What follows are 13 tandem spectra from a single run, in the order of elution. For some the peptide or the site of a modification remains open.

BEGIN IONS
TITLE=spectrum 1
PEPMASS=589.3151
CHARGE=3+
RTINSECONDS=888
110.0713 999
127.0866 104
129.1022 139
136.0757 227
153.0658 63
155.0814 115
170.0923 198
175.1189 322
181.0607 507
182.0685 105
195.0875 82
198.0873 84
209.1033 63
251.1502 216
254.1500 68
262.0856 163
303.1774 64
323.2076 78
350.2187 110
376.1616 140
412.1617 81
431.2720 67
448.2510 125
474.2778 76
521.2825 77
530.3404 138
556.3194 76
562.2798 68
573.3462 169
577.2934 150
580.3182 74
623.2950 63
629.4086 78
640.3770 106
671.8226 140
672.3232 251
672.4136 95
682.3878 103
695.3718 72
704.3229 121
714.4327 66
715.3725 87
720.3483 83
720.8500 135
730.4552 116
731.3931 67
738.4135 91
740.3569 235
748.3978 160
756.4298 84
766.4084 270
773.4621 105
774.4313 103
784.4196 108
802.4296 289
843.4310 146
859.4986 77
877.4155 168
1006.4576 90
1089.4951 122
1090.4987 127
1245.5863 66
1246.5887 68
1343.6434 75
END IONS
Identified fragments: {"175.1189": "y1+", "303.1774": "y2+", "474.2778": "y3+", "573.3462": "y4+", "672.4136": "y5+", "773.4621": "y6+", "251.1502": "b2+", "350.2187": "b3+", "521.2825": "b5+", "556.3194": "y4-NH3+", "756.4298": "y6-NH3+", "110.0713": "imm(H)"}
Candidate peptides:
- LHVGNSQQETVVK[Carbamyl]QR | 0.75

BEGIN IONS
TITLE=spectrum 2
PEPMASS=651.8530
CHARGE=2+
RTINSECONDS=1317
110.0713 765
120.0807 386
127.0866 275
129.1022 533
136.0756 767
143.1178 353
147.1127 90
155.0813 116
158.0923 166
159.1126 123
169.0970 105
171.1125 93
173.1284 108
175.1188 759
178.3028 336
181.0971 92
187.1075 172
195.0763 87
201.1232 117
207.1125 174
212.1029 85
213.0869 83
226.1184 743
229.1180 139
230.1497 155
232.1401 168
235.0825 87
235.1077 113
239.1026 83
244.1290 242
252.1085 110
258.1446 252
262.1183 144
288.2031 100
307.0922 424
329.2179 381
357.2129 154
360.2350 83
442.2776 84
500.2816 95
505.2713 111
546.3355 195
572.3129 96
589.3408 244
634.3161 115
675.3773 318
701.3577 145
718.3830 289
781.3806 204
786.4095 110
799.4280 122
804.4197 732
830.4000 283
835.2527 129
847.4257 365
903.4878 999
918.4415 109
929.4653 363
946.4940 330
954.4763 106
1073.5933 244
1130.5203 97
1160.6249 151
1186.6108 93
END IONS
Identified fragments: {"175.1188": "y1+", "232.1401": "y2+", "589.3408": "y5+", "718.3830": "y6+", "847.4257": "y7+", "946.4940": "y8+", "187.1075": "b2+", "244.1290": "b3+", "357.2129": "b4+", "158.0923": "y1-NH3+", "572.3129": "y5-NH3+", "701.3577": "y6-NH3+", "830.4000": "y7-NH3+", "929.4653": "y8-NH3+", "1186.6108": "y11-NH3+", "169.0970": "b2-H2O+", "226.1184": "b3-H2O+", "159.1126": "a2+", "329.2179": "a4+", "258.1446": "internal SGI"}
Candidate peptides:
- VSGIVEESVK[Carbamyl]GR | 0.40

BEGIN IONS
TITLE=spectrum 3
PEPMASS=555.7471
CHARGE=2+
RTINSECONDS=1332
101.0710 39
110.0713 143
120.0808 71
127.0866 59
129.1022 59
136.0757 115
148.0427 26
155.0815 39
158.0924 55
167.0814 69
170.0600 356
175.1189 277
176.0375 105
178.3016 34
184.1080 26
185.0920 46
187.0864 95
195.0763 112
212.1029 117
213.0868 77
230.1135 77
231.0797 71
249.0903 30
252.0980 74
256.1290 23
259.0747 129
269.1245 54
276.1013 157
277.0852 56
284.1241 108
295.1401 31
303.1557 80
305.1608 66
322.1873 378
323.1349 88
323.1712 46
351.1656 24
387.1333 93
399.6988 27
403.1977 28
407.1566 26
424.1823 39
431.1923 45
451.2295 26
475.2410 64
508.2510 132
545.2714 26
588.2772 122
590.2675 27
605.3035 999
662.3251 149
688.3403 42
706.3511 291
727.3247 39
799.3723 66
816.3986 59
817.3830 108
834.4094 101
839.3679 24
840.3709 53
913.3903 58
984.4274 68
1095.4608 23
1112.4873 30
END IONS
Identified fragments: {"175.1189": "y1+", "322.1873": "y2+", "451.2295": "y3+", "508.2510": "y4+", "605.3035": "y5+", "303.1557": "y5++", "706.3511": "y6+", "834.4094": "y7+", "176.0375": "b1+", "277.0852": "b2+", "158.0924": "y1-NH3+", "305.1608": "y2-NH3+", "588.2772": "y5-NH3+", "688.3403": "y6-H2O+", "816.3986": "y7-H2O+", "817.3830": "y7-NH3+", "213.0868": "b2-CH4SO+", "259.0747": "b2-H2O+", "387.1333": "b3-H2O+", "148.0427": "a1+", "249.0903": "a2+", "127.0866": "internal PG-CO", "155.0815": "internal PG", "212.1029": "internal TQ-H2O", "230.1135": "internal TQ", "256.1290": "internal TPG", "284.1241": "internal PGE", "431.1923": "internal PGEF", "101.0710": "imm(Q)", "120.0808": "imm(F)"}
Candidate peptides:
- [Formyl]-M[Oxidation]TQTPGEFR | 0.90
Chemical formula: C46H71N13O17S
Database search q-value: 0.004

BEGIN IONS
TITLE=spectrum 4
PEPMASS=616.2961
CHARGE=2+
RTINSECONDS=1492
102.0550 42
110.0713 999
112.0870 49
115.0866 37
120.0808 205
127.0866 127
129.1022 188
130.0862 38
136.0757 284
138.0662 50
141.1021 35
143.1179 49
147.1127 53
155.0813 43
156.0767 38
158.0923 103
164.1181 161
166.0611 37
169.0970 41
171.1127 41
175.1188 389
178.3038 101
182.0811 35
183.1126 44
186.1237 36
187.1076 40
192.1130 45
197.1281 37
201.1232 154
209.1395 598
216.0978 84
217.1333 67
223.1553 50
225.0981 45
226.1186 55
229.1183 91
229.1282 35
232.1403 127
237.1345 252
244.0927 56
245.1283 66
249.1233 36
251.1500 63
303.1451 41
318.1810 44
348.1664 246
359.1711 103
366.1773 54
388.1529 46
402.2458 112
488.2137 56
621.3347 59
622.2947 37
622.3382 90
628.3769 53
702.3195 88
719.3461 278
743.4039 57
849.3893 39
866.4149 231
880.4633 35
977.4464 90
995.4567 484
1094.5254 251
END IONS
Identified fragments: {"175.1188": "y1+", "232.1403": "y2+", "622.2947": "y5+", "719.3461": "y6+", "866.4149": "y7+", "995.4567": "y8+", "1094.5254": "y9+", "237.1345": "b2+", "366.1773": "b3+", "158.0923": "y1-NH3+", "702.3195": "y6-NH3+", "849.3893": "y7-NH3+", "977.4464": "y8-H2O+", "348.1664": "b3-H2O+", "209.1395": "a2+", "201.1232": "internal VE-CO", "216.0978": "internal NE-CO", "217.1333": "internal FP-CO", "229.1183": "internal VE", "244.0927": "internal NE", "245.1283": "internal FP", "359.1711": "internal PFN", "488.2137": "internal PFNE", "102.0550": "imm(E)", "110.0713": "imm(H)", "112.0870": "imm(R-NH3)", "120.0808": "imm(F)"}
Candidate peptides:
- HVEFPFNEGR | 0.99
Chemical formula: C56H78N16O16
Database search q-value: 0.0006

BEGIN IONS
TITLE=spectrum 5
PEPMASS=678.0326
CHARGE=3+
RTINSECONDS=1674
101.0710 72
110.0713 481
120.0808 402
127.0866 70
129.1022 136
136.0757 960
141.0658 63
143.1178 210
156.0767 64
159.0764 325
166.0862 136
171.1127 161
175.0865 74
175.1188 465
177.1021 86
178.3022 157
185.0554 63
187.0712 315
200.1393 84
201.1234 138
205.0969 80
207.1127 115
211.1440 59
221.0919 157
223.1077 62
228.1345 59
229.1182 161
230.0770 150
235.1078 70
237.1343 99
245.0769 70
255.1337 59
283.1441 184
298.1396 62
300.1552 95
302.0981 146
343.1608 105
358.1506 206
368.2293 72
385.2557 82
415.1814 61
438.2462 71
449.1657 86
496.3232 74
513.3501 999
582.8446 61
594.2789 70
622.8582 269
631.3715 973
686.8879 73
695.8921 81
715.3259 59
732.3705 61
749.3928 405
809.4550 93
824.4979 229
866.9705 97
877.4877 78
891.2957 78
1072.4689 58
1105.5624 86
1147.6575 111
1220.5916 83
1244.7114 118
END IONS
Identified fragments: {"175.1188": "y1+", "385.2557": "y3+", "513.3501": "y4+", "824.4979": "y7+", "582.8446": "y10++", "631.3715": "y11++", "695.8921": "y12++", "809.4550": "y14++", "866.9705": "y15++", "187.0712": "b2+", "300.1552": "b3+", "415.1814": "b4+", "368.2293": "y3-NH3+", "496.3232": "y4-NH3+", "1147.6575": "y10-NH3+", "1244.7114": "y11-NH3+", "622.8582": "y11-NH3++", "686.8879": "y12-H2O++", "159.0764": "a2+", "200.1393": "internal NI-CO", "201.1234": "internal LD-CO", "211.1440": "internal PL", "228.1345": "internal NI", "229.1182": "internal LD", "230.0770": "internal DN", "343.1608": "internal LDN", "438.2462": "internal PPSR"}
Candidate peptides:
- DALDNIEPPSRPVDKPLR | 0.99
Chemical formula: C88H146N26O29
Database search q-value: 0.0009

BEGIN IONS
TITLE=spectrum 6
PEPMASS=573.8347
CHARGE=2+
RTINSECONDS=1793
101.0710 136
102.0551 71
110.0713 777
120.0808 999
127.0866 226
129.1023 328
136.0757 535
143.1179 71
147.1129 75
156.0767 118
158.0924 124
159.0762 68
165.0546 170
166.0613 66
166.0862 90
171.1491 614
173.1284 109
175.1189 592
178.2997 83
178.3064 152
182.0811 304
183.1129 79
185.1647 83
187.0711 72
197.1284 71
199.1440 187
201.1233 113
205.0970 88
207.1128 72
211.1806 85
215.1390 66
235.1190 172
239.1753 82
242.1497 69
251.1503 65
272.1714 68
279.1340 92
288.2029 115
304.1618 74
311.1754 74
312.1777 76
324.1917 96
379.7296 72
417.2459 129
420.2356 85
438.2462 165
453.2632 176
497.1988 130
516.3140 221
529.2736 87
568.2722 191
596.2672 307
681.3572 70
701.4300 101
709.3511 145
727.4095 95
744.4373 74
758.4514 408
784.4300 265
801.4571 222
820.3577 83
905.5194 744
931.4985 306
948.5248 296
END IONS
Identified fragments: -
Candidate peptides: no reliable match

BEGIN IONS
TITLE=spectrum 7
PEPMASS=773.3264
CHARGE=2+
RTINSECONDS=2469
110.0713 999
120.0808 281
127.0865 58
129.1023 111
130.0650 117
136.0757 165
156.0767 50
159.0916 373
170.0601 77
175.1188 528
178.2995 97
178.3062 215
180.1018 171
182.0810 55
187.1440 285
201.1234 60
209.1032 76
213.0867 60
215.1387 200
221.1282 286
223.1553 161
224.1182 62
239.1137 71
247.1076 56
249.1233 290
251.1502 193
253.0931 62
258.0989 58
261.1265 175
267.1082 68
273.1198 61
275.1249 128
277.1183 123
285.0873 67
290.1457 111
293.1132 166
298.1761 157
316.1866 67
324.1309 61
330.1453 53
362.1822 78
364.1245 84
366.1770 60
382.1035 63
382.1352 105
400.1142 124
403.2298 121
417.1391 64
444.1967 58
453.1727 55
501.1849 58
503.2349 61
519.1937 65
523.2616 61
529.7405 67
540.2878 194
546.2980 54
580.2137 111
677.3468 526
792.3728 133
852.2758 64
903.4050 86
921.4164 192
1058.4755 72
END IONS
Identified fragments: {"175.1188": "y1+", "290.1457": "y2+", "403.2298": "y3+", "540.2878": "y4+", "677.3468": "y5+", "792.3728": "y6+", "921.4164": "y7+", "1058.4755": "y8+", "529.7405": "y8++", "417.1391": "b3+", "273.1198": "y2-NH3+", "523.2616": "y4-NH3+", "903.4050": "y7-H2O+", "324.1309": "internal DAH", "364.1245": "internal HED-H2O", "366.1770": "internal HID", "382.1352": "internal HED", "453.1727": "internal DAHE", "503.2349": "internal DHHI", "519.1937": "internal HEDH", "110.0713": "imm(H)", "159.0916": "imm(W)"}
Candidate peptides:
- WDDAHEDHHIDR | 0.99
Chemical formula: C65H88N22O23
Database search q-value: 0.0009

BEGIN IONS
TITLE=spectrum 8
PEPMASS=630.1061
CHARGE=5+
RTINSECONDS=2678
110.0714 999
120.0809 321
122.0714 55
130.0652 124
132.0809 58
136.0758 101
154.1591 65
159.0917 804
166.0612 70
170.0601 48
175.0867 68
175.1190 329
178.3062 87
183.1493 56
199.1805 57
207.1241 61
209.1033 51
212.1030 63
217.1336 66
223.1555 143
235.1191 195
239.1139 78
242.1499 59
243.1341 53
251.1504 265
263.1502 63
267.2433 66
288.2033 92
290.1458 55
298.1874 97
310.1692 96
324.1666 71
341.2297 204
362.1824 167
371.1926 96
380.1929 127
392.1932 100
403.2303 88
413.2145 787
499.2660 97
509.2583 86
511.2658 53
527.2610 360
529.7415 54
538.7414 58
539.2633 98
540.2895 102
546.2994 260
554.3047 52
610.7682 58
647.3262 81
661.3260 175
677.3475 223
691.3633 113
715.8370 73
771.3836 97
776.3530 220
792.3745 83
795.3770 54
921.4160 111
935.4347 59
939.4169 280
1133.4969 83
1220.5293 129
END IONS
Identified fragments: {"175.1190": "y1+", "546.2994": "y6+", "661.3260": "y7+", "776.3530": "y8+", "939.4169": "y9+", "538.7414": "y10++", "1133.4969": "y11+", "1220.5293": "y12+", "610.7682": "y12++", "715.8370": "y14++", "298.1874": "b2+", "413.2145": "b3+", "647.3262": "b5+", "324.1666": "b5++", "509.2583": "b8++", "529.7415": "y10-H2O++", "207.1241": "internal PH-CO", "212.1030": "internal NP", "223.1555": "internal HL-CO", "235.1191": "internal PH", "239.1139": "internal HT", "242.1499": "internal QL", "243.1341": "internal LE", "251.1504": "internal HL", "362.1824": "internal HLE-H2O", "371.1926": "internal LEQ", "380.1929": "internal HLE", "110.0714": "imm(H)", "120.0809": "imm(F)", "136.0758": "imm(Y)"}
Candidate peptides:
- [Formyl]-IRDPHLEQLSHTFNPLSGHYDDGGVSAR | 0.35

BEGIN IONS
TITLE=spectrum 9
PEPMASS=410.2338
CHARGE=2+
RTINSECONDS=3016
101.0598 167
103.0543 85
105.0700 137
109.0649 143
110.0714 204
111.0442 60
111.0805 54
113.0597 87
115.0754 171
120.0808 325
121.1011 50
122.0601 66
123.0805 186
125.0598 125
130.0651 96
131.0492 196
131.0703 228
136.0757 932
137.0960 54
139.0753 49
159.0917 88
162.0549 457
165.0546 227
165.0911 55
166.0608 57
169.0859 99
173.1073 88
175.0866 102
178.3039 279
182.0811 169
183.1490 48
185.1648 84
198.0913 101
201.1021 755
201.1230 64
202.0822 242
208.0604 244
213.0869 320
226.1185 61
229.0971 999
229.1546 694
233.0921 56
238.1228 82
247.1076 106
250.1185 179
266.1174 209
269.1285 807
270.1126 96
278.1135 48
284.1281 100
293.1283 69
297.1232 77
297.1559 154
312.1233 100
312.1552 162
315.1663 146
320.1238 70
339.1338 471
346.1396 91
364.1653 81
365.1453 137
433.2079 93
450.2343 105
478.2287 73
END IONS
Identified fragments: {"229.1546": "y2+", "201.1230": "b2+", "315.1663": "b3+", "478.2287": "b4+", "297.1559": "b3-H2O+", "450.2343": "a4+", "136.0757": "imm(Y)"}
Candidate peptides:
- LSNYLPL | 0.25

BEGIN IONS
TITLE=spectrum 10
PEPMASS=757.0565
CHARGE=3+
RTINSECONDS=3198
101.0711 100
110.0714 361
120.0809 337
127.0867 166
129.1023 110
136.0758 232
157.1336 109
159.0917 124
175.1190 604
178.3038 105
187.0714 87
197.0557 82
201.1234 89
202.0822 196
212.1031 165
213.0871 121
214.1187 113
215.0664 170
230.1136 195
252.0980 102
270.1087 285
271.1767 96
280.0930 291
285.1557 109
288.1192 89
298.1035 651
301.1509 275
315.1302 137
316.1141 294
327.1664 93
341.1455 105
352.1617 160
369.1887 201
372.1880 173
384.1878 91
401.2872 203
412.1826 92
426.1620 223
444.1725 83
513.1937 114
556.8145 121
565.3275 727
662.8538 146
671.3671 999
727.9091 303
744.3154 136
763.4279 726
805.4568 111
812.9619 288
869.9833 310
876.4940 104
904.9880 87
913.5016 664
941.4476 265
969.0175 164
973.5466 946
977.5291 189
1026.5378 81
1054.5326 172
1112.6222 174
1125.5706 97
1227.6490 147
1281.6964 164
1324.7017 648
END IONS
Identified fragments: {"175.1190": "y1+", "401.2872": "y3+", "805.4568": "y6+", "876.4940": "y7+", "973.5466": "y8+", "565.3275": "y9++", "671.3671": "y11++", "727.9091": "y12++", "763.4279": "y13++", "812.9619": "y14++", "869.9833": "y15++", "913.5016": "y16++", "977.5291": "y17++", "215.0664": "b2+", "316.1141": "b3+", "444.1725": "b4+", "744.3154": "b7+", "271.1767": "y2-NH3+", "1112.6222": "y9-NH3+", "556.8145": "y9-NH3++", "1227.6490": "y10-NH3+", "1324.7017": "y11-NH3+", "662.8538": "y11-NH3++", "904.9880": "y16-NH3++", "969.0175": "y17-NH3++", "197.0557": "b2-H2O+", "298.1035": "b3-H2O+", "426.1620": "b4-H2O+", "513.1937": "b5-H2O+", "187.0714": "a2+", "288.1192": "a3+", "202.0822": "internal SN", "212.1031": "internal TQ-H2O", "213.0871": "internal PD", "214.1187": "internal NV", "230.1136": "internal TQ", "285.1557": "internal NVA", "301.1509": "internal ATQ", "369.1887": "internal PDR", "372.1880": "internal SNVA", "101.0711": "imm(Q)", "120.0809": "imm(F)"}
Candidate peptides:
- [Formyl]-DATQSNVAIPDRPAFQELIR | 0.85
Chemical formula: C98H157N29O33
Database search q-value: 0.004

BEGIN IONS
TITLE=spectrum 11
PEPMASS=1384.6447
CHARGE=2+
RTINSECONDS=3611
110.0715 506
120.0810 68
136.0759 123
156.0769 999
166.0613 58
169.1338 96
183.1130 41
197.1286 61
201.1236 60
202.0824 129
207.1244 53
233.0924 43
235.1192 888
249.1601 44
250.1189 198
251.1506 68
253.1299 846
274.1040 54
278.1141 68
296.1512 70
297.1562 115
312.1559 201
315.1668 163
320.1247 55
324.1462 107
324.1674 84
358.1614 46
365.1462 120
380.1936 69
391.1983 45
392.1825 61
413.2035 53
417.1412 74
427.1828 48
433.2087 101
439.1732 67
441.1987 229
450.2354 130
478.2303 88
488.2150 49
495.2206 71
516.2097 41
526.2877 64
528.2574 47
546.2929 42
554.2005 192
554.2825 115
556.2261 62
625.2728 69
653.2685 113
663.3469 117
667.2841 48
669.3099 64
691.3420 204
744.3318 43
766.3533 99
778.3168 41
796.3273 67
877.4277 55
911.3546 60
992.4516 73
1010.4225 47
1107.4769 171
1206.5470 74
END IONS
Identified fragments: {"156.0769": "y1+", "253.1299": "y2+", "324.1674": "y3+", "528.2574": "y5+", "744.3318": "y7+", "201.1236": "b2+", "315.1668": "b3+", "478.2303": "b4+", "235.1192": "y2-H2O+", "183.1130": "b2-H2O+", "297.1562": "b3-H2O+", "450.2354": "a4+", "274.1040": "internal SEG", "312.1559": "internal DPV", "358.1614": "internal DEL", "365.1462": "internal SNY", "380.1936": "internal ELH", "391.1983": "internal NYL", "392.1825": "internal YLD", "417.1412": "internal WDD", "427.1828": "internal DPVD", "439.1732": "internal HWD", "441.1987": "internal PVDE", "495.2206": "internal DELH", "516.2097": "internal WDDV", "554.2005": "internal HWDD", "554.2825": "internal PVDEL", "691.3420": "internal PVDELH", "110.0715": "imm(H)", "120.0810": "imm(F)", "136.0759": "imm(Y)"}
Candidate peptides:
- LSNYLDPVDELHWDDVISEGFAPH | 0.80

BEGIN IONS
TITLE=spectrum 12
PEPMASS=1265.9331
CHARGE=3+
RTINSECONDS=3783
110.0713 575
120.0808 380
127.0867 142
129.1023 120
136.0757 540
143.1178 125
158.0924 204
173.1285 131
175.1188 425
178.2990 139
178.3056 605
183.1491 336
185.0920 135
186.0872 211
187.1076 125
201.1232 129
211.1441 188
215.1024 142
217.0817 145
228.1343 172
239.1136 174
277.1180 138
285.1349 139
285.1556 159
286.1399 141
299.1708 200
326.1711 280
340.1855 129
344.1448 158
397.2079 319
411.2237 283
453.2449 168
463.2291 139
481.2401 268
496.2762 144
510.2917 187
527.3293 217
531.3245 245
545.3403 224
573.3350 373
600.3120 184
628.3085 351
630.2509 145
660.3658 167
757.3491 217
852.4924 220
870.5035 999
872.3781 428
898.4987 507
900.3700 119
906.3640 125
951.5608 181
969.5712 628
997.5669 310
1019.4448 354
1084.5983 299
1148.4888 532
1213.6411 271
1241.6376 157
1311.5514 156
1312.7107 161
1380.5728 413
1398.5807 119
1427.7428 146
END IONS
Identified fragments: -
Candidate peptides: no reliable match

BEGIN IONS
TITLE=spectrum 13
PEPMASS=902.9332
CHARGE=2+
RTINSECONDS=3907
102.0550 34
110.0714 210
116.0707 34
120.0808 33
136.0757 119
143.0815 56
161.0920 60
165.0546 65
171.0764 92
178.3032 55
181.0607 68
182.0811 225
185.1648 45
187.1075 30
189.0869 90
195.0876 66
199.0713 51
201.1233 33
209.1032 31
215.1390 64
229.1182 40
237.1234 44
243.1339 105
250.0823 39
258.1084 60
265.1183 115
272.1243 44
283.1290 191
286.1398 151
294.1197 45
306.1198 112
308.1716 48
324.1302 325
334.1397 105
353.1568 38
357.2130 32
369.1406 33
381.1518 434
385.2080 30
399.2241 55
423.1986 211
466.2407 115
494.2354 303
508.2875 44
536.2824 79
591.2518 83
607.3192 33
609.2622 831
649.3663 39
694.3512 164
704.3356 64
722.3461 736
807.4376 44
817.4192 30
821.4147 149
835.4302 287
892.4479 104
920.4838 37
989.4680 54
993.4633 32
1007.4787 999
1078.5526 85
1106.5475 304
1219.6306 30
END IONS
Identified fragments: {"182.0811": "y1+", "283.1290": "y2+", "324.1302": "b3+", "381.1518": "b4+", "494.2354": "b5+", "609.2622": "b6+", "722.3461": "b7+", "835.4302": "b8+", "892.4479": "b9+", "1007.4787": "b10+", "1106.5475": "b11+", "1219.6306": "b12+", "265.1183": "y2-H2O+", "306.1198": "b3-H2O+", "591.2518": "b6-H2O+", "704.3356": "b7-H2O+", "817.4192": "b8-H2O+", "989.4680": "b10-H2O+", "353.1568": "a4+", "466.2407": "a5+", "694.3512": "a7+", "807.4376": "a8+", "1078.5526": "a11+", "161.0920": "internal ST-CO", "171.0764": "internal ST-H2O", "189.0869": "internal ST", "195.0876": "internal HG", "201.1233": "internal ID-CO", "209.1032": "internal AH", "215.1390": "internal IE-CO", "229.1182": "internal ID", "243.1339": "internal IE", "272.1243": "internal GDV", "286.1398": "internal GID", "308.1716": "internal HGI", "385.2080": "internal LGDV", "399.2241": "internal GIDI", "423.1986": "internal HGID", "102.0550": "imm(E)", "110.0714": "imm(H)", "136.0757": "imm(Y)"}
Candidate peptides:
- DAHGIDILGDVIESSTY | 0.99
Chemical formula: C78H121N19O30
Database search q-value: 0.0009

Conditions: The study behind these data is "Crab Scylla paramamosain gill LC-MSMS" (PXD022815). The origin of the sample is Scylla paramamosain. The enzyme used for digestion was trypsin. Data were collected with HCD fragmentation on Orbitrap Fusion Lumos.